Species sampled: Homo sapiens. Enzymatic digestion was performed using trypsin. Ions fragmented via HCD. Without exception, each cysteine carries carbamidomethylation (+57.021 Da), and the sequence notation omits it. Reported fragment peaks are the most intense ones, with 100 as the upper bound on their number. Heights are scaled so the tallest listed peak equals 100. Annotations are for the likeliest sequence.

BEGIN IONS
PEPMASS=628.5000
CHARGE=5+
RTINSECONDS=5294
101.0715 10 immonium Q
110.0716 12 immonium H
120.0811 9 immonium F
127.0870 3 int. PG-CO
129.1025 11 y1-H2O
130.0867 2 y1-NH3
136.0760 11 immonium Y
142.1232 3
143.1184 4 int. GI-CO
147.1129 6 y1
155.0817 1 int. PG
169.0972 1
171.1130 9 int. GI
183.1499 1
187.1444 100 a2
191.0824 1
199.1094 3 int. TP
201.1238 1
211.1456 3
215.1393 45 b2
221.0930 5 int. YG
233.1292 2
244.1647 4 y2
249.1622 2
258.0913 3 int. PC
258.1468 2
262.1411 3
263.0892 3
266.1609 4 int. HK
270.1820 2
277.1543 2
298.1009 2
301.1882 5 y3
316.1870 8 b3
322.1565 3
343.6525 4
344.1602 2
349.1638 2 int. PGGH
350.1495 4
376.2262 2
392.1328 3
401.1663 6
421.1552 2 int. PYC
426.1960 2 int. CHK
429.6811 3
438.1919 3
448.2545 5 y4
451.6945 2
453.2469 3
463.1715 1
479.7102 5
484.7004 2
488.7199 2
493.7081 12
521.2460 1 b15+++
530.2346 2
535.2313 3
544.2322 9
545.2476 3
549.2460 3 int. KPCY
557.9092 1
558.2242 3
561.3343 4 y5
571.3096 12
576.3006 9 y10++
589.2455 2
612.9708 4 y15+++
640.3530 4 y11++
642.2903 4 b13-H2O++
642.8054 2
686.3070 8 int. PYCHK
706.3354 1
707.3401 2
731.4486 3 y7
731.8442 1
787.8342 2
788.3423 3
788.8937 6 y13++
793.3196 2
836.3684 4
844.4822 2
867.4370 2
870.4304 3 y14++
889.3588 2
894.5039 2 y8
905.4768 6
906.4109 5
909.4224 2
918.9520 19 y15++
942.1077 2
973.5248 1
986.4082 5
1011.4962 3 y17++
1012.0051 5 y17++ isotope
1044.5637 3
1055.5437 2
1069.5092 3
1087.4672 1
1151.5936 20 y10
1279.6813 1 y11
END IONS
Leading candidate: TLTPGGHAEHDGQPYCHKPCYGILFGPK via the M+1 peak 0.85; alternatively TLTPGGHAEHDGQ(+0.98)PYCHKPCYGILFGPK 0.05
The extra dalton could be deamidation or an isotope peak.
Backbone bonds with an ion: 15 of 27
Protein match: Cysteine-rich protein 2 (CRIP2, P52943)
Species: Homo sapiens
Residues the ladder does not order: T1-L2, P4-D11, G12-Q13, C16-H17, P19-C20, G22-I23